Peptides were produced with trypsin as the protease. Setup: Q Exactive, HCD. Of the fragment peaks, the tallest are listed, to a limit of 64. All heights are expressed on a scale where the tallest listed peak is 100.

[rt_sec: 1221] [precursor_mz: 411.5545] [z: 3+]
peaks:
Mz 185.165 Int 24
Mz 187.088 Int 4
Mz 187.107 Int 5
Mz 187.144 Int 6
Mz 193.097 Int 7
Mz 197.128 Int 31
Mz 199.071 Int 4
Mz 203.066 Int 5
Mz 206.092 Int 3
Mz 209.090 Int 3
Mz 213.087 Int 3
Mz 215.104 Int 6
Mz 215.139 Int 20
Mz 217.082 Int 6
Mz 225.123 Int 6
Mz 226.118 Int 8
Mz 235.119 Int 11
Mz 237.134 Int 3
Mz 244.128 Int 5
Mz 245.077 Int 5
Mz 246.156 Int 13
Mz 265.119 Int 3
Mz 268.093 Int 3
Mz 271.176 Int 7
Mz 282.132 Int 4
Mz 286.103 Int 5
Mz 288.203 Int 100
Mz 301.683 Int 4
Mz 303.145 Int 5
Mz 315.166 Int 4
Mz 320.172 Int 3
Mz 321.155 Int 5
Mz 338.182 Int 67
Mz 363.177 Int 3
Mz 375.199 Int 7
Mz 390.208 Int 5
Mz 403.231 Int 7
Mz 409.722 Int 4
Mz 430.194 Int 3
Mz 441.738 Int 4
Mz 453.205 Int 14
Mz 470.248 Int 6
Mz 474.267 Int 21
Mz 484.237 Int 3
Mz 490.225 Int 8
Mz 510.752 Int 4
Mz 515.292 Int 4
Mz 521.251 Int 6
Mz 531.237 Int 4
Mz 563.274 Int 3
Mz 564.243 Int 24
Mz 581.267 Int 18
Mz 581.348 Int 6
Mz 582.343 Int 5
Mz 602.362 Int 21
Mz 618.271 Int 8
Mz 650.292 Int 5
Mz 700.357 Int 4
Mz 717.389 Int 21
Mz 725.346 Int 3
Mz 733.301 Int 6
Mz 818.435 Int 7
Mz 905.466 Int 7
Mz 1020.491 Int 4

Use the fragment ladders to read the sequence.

With m/z 411.5545 and charge 3+, the precursor has a neutral mass of 1231.642 Da.

Beginning at water plus a proton (19.018), read the y ions from the C-terminus:
y2 288.203: +269.185 = a gap that may be L/I + R (this step gives no order)
y3 403.231: +115.028 = D
y4 474.267: +71.036 = A
y5 602.362: +128.095 = K
y6 717.389: +115.027 = D
y7 818.435: +101.046 = T
y8 905.466: +87.031 = S
y9 1020.491: +115.025 = D
Final y -> MH+: 212.16 = a gap that may be L/I + V (this step gives no order)

Result: [212.16 Da]DSTDKAD[269.185 Da], incomplete where a mass is shown.

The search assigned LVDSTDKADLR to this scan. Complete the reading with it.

LV accounts for the 212.16 gap (calc. 212.152).
LR accounts for the 269.185 gap (calc. 269.185).
Whole peptide: calculated 1231.641 Da, measured 1231.642.

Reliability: 0.99
Interpreted peaks: 288.203 = y2; 403.231 = y3; 474.267 = y4; 602.362 = y5; 301.683 = y5^2+; 717.389 = y6; 818.435 = y7; 409.722 = y7^2+; 905.466 = y8; 1020.491 = y9; 510.752 = y9^2+; 271.176 = y2-17; 700.357 = y6-17; 185.165 = a2; 315.166 = int(DKA); 430.194 = int(DKAD)